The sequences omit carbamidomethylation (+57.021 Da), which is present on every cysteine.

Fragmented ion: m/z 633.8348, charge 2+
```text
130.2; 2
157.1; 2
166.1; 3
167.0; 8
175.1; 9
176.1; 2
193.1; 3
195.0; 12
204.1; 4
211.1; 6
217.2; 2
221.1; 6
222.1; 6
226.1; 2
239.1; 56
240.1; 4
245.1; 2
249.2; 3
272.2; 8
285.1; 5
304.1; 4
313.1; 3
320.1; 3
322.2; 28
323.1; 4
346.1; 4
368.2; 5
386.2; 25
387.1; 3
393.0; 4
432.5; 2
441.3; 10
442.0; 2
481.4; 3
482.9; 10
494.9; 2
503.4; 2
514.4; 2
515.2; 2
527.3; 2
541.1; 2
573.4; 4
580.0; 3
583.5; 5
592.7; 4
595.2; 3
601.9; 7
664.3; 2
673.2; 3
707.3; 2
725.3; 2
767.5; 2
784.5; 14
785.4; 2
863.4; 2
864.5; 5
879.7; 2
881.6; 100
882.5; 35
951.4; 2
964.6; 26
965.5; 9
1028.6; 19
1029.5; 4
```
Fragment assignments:
- y1 +R, 175.1
- y5, 573.4
- y7 +PN, 784.5
- y8 +P, 881.6
- y8++, 441.3
- y9 +M[Oxidation], 1028.6
- y10++ +H, 583.5
- b2 +TH, 239.1
- b3 +M[Oxidation], 386.2
- y1-H2O, 157.1
- y7-NH3, 767.5
- y8-H2O, 863.4
- y8-NH3, 864.5
- b2-H2O, 221.1
- b3-H2O, 368.2
- a2, 211.1
- b3 iso1, 387.1
- y7 iso1, 785.4
- y8 iso1, 882.5
- y9 iso1, 1029.5
ID: THM[Oxidation]PPNATLIR 0.99
Mods: oxidation on M3
Error: +0.0 ppm
Backbone bonds with an ion: 6 of 10
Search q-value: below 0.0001
Source protein: Hydrogenase-2, large subunit (hybC, A0QUM7)
Position in protein: 83-93
Observed mass: 1265.655 Da
Residues the ladder does not order: P5-N6, A7-I10

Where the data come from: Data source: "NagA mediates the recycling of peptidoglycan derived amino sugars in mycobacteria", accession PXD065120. The sample analysed here came from Mycolicibacterium smegmatis. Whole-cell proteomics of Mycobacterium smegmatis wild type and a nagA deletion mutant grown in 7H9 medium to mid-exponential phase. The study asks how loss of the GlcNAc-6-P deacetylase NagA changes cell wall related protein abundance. Sample details: material: whole cells; medium: Middlebrook 7H9; time: mid-exponential phase (OD600 0.8); genotype: nagA deletion mutant. Protease for the digest: trypsin. Source instrument: Orbitrap Fusion. Fragment masses are of low resolution, good to about 0.5 m/z.